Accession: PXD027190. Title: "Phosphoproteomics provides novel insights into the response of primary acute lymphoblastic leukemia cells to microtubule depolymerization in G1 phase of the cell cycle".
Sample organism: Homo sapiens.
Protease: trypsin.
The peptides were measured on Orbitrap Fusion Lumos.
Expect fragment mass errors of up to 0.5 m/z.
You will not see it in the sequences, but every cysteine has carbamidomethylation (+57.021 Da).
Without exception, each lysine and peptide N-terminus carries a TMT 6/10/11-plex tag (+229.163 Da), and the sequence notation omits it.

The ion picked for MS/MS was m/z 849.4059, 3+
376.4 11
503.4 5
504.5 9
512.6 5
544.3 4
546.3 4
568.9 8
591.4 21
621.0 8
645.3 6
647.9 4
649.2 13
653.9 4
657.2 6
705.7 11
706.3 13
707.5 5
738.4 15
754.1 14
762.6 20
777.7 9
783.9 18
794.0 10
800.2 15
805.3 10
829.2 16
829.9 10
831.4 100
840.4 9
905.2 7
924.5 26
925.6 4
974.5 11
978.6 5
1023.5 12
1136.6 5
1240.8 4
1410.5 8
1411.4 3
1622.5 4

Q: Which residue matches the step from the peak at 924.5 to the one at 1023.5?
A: A gap of 99.0 fits valine (V), residue mass 99.1.

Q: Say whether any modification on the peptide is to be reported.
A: Yes: phosphorylation on S7 and oxidation on M16.

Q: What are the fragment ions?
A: y1+ = 376.4, y2+ = 504.5, y7++ = 512.6, b3+ = 544.3, y8++ = 568.9, y3+ = 591.4, b9++ = 621.0, b10++ = 649.2, y10++ = 653.9, b11-H3PO4++ = 657.2, b11++ = 705.7, y4+ = 738.4, b12++ = 762.6, b5-H2O+ = 800.2, y6+ = 924.5, y6+ iso1 = 925.6, b7-H3PO4+ = 974.5, b16++ = 978.6, y7+ = 1023.5, y8+ = 1136.6, b11+ = 1410.5, b11+ iso1 = 1411.4

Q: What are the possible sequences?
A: EANNCSS[Phospho]PAGILVDAM[Oxidation]SQK
Conf.: good, 85%
Close rivals: EANNCS[Phospho]SPAGILVDAM[Oxidation]SQK (speculative, 15%)
The doubt is over which residue is modified.